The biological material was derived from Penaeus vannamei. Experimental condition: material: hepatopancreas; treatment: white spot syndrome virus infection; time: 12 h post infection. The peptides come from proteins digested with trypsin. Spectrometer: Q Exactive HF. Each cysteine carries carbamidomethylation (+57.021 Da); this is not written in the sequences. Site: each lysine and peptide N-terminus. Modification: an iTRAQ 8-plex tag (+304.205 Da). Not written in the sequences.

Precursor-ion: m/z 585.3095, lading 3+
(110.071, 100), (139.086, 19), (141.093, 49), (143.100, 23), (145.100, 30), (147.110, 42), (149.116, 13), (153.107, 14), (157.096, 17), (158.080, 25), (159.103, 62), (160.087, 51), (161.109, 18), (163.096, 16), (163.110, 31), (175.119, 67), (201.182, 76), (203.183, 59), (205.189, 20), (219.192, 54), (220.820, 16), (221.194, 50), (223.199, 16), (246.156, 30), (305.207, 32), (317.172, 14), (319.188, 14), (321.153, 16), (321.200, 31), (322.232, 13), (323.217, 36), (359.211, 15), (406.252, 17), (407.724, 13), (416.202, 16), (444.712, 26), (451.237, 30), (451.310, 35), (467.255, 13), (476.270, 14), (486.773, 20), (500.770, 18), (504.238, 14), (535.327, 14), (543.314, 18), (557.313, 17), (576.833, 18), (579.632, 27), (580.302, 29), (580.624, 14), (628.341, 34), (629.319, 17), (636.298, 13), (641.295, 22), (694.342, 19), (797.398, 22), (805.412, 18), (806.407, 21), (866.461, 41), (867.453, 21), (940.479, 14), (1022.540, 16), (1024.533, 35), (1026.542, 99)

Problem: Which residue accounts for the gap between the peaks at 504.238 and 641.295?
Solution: The spacing of 137.057 matches histidine (H), whose residue mass is 137.059.

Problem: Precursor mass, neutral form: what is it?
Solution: In daltons, 1752.907, from (m/z − 1.00728) × 3.

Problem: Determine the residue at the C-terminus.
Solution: Arginine, written R.

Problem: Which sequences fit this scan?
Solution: RSHESVIHEEAR 0.99

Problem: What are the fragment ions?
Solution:
110.07	imm(H)
175.12	y1
246.16	y2
451.24	b5(2+)
579.63	parent-17(3+)
641.30	y5
500.77	b6(2+)
557.31	b7(2+)
321.15	y5(2+)
940.48	y8
504.24	y4
407.72	b4(2+)

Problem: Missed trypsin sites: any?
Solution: 1, namely after R1.

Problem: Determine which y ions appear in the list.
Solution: y1, y2, y4, y5 and y8.

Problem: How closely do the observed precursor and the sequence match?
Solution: Theoretical m/z = 585.3131, thus error = -6.1 ppm.